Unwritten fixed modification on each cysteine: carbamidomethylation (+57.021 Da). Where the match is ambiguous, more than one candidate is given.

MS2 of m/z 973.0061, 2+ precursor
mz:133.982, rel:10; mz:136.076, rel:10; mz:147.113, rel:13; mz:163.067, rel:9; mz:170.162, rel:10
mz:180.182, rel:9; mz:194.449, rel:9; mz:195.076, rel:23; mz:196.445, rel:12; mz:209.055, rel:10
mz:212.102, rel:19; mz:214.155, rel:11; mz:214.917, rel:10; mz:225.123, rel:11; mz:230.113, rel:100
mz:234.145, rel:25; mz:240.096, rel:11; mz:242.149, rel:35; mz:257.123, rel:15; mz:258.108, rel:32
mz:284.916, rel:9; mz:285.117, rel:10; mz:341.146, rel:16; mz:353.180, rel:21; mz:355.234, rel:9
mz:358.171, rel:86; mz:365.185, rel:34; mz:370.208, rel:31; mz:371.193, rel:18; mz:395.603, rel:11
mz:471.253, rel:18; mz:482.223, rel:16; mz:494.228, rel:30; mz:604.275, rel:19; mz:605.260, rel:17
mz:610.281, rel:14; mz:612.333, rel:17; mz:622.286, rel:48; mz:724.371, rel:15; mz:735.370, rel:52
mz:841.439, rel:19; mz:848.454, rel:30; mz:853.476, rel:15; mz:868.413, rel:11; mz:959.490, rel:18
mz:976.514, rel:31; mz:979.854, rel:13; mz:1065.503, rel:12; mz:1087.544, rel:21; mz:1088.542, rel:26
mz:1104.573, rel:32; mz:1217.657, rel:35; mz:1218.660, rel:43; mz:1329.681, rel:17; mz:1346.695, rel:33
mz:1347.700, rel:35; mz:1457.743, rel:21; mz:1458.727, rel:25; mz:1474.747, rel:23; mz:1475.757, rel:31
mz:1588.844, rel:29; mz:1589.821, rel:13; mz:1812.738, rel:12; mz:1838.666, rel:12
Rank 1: TQQLQELQQIIQEMSK
Confidence: 99%
Mods: none; Molecular formula: C82H141N23O29S; Theoretical neutral mass: 1943.9986 Da; Bond coverage: 14 of 15; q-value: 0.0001; Protein: Desmoplakin b (LOC115591463, A0A671W225); Location: 290-305; Species: Sparus aurata; Measured neutral mass: 1943.998 Da; Stretches of unproven order: T1-Q2
What each peak is:
mz:133.982, rel:10, id:unknown; mz:136.076, rel:10, id:unknown; mz:147.113, rel:13, id:y(1); mz:163.067, rel:9, id:unknown; mz:170.162, rel:10, id:unknown
mz:180.182, rel:9, id:unknown; mz:194.449, rel:9, id:unknown; mz:195.076, rel:23, id:unknown; mz:196.445, rel:12, id:unknown; mz:209.055, rel:10, id:unknown
mz:212.102, rel:19, id:b(2)-18; mz:214.155, rel:11, id:int. QL-28; mz:214.917, rel:10, id:unknown; mz:225.123, rel:11, id:unknown; mz:230.113, rel:100, id:b(2)
mz:234.145, rel:25, id:y(2); mz:240.096, rel:11, id:int. QE-18; mz:242.149, rel:35, id:int. QL; mz:257.123, rel:15, id:int. QQ; mz:258.108, rel:32, id:int. QE
mz:284.916, rel:9, id:unknown; mz:285.117, rel:10, id:unknown; mz:341.146, rel:16, id:b(3)-17; mz:353.180, rel:21, id:int. LQE-18; mz:355.234, rel:9, id:int. QII
mz:358.171, rel:86, id:b(3); mz:365.185, rel:34, id:y(3); mz:370.208, rel:31, id:int. QQL; mz:371.193, rel:18, id:int. LQE; mz:395.603, rel:11, id:unknown
mz:471.253, rel:18, id:b(4); mz:482.223, rel:16, id:unknown; mz:494.228, rel:30, id:y(4); mz:604.275, rel:19, id:y(5)-18; mz:605.260, rel:17, id:y(5)-17
mz:610.281, rel:14, id:unknown; mz:612.333, rel:17, id:unknown; mz:622.286, rel:48, id:y(5); mz:724.371, rel:15, id:unknown; mz:735.370, rel:52, id:y(6)
mz:841.439, rel:19, id:b(7); mz:848.454, rel:30, id:y(7); mz:853.476, rel:15, id:unknown; mz:868.413, rel:11, id:unknown; mz:959.490, rel:18, id:y(8)-17
mz:976.514, rel:31, id:y(8); mz:979.854, rel:13, id:unknown; mz:1065.503, rel:12, id:unknown; mz:1087.544, rel:21, id:y(9)-17; mz:1088.542, rel:26, id:y(9)-17 M+1
mz:1104.573, rel:32, id:y(9); mz:1217.657, rel:35, id:y(10); mz:1218.660, rel:43, id:y(10) M+1; mz:1329.681, rel:17, id:y(11)-17; mz:1346.695, rel:33, id:y(11)
mz:1347.700, rel:35, id:y(11) M+1; mz:1457.743, rel:21, id:unknown; mz:1458.727, rel:25, id:unknown; mz:1474.747, rel:23, id:y(12); mz:1475.757, rel:31, id:y(12) M+1
mz:1588.844, rel:29, id:unknown; mz:1589.821, rel:13, id:unknown; mz:1812.738, rel:12, id:unknown; mz:1838.666, rel:12, id:unknown

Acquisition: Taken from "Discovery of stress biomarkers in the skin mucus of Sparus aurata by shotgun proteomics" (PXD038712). organism=Sparus aurata. Sample details: material: skin mucus; treatment: hypoxia. Cleaved with trypsin. Source instrument: Q Exactive.